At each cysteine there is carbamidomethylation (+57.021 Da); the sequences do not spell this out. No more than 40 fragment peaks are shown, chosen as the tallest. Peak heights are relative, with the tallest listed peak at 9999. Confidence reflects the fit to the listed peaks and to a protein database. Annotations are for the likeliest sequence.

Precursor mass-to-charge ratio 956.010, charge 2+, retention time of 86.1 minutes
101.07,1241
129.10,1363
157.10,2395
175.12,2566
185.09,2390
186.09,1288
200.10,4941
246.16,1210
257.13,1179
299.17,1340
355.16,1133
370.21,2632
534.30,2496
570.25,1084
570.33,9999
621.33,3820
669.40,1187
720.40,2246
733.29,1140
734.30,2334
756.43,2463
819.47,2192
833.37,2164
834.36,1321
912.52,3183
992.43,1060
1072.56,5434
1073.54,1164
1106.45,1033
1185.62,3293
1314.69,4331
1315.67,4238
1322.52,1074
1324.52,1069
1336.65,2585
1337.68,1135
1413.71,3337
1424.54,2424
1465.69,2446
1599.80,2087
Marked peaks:
175.12	y1+ +R
246.16	y2+ +A
570.33	y5+ +PLN
669.40	y6+ +V
756.43	y7+ +S
912.52	y9+ +GV
1072.56	y10+ +C
1185.62	y11+ +L
1314.69	y12+ +E
200.10	b3+ +GAA
370.21	b5+ +LG
101.07	a2+
129.10	internal GV-CO
157.10	internal GV
186.09	internal GQ
299.17	internal LGQ
Suggested sequence: GAALGQVELCGVSVPLNAR
Estimated confidence: 99%
Formula: C81H139N25O26S; Intensity explained: 51%; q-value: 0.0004

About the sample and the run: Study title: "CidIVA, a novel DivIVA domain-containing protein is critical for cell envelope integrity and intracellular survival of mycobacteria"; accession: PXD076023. The study examines the function of DivIVA-domain proteins of Mycobacterium smegmatis, here the interaction partners of Msm5083 in lipid biogenesis. Anti-FLAG immunoprecipitates from a strain expressing 3XFLAG-tagged Msm5083 and from a control strain carrying the empty 3XFLAG vector, both grown 12 h, were compared in four biological replicates each. Conditions of this sample: organism: Mycobacterium smegmatis; material: cell lysate immunoprecipitate; treatment: anti-FLAG pull-down; time: 12 h growth. Enzymatic digestion was performed using trypsin. MS/MS on orbitrap, fragmentation by HCD.